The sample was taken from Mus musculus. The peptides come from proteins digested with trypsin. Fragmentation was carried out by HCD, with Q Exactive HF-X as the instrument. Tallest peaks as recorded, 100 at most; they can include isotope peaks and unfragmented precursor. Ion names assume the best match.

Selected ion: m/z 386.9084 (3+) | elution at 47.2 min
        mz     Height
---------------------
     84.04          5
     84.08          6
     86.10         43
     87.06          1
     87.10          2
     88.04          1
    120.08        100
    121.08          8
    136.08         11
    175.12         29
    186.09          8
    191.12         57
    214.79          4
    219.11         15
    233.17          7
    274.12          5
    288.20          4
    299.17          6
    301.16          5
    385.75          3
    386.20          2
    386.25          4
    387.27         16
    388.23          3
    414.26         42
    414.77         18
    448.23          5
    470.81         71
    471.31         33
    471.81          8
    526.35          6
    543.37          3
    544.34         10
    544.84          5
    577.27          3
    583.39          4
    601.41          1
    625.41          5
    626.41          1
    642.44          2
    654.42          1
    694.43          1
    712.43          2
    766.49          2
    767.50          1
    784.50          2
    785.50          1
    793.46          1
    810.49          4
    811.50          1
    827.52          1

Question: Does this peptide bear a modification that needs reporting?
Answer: None.

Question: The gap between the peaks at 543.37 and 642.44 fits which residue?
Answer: The interval measures 99.07 and matches valine (V), residue mass 99.07.

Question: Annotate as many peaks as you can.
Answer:
175.12 y1
543.37 y4
642.44 y5
827.52 y7
414.26 y7^2+
470.81 y8^2+
544.34 y9^2+
219.11 b2
526.35 y4-NH3
625.41 y5-NH3
810.49 b8-H2O
191.12 a2
186.09 GQ internal
299.17 LGQ internal
84.04 immonium Q-NH3
86.10 immonium L/I
120.08 immonium F
87.10 immonium L/I iso1
121.08 immonium F iso1
414.77 y7^2+ iso1
471.31 y8^2+ iso1
471.81 y8^2+ iso2
544.84 y9^2+ iso1
626.41 y5-NH3 iso1

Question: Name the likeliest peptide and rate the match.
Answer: AFLGQVLVRR (prob. 0.99)